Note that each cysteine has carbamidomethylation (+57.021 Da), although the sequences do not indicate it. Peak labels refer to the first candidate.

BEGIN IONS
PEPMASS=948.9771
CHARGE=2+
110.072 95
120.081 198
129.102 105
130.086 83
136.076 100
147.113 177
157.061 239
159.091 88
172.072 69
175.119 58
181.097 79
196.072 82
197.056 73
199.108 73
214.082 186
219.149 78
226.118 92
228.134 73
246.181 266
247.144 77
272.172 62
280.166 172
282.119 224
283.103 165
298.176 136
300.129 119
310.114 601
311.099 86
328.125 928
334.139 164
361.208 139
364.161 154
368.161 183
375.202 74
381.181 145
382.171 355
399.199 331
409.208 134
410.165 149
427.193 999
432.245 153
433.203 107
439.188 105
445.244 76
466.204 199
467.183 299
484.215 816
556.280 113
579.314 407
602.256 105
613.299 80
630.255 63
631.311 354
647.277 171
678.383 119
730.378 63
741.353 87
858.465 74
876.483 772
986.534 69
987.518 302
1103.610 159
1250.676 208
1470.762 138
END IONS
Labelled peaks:
mz,ion
120.081,Imm-F
129.102,y1-H2O
130.086,y1-NH3
136.076,Imm-Y
147.113,y1
157.061,b1
172.072,internal GN
181.097,internal PT-H2O
196.072,b2-H2O
197.056,b2-NH3
199.108,internal PT
214.082,b2
219.149,internal FV-CO
226.118,internal QP
228.134,internal VQ
246.181,y2
247.144,internal FV
280.166,internal PTV-H2O
298.176,internal PTV
300.129,a3
310.114,b3-H2O
311.099,b3-NH3
328.125,b3
334.139,internal FAD
361.208,y3
368.161,internal GYF
375.202,internal FVQ
399.199,a4
410.165,b4-NH3
427.193,b4
432.245,y4
445.244,internal PTVF
466.204,b5-H2O
467.183,b5-NH3
484.215,b5
579.314,y5
630.255,b6-NH3
631.311,internal PTVFAD
647.277,b6
678.383,y6
858.465,y8-H2O
876.483,y8
986.534,y9-H2O
987.518,y9-NH3
1103.610,y10
1250.676,y11
1470.762,y13
Leading candidate: (fo)-QGNVGYFVQPTVFADVK 85%
Modified residues: formylation on the N-terminus; Elemental formula: C88H129N21O26; Precursor mass error: -1.1 ppm; Share of listed intensity explained: 83%; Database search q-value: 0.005; Residues the ladder does not order: V8-Q9, P10-T11

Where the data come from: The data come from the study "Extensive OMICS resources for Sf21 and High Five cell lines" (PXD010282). Species listed for the study: Spodoptera frugiperda and Trichoplusia ni. Experimental condition: strain: Sf21; material: cells; extract: tryptic peptides, high pH reversed-phase prefractionated; method: MaxQuant Andromeda peak list, HCD FTMS. The proteins underwent trypsin digestion. Note that fragments of known charge are reported as if singly charged.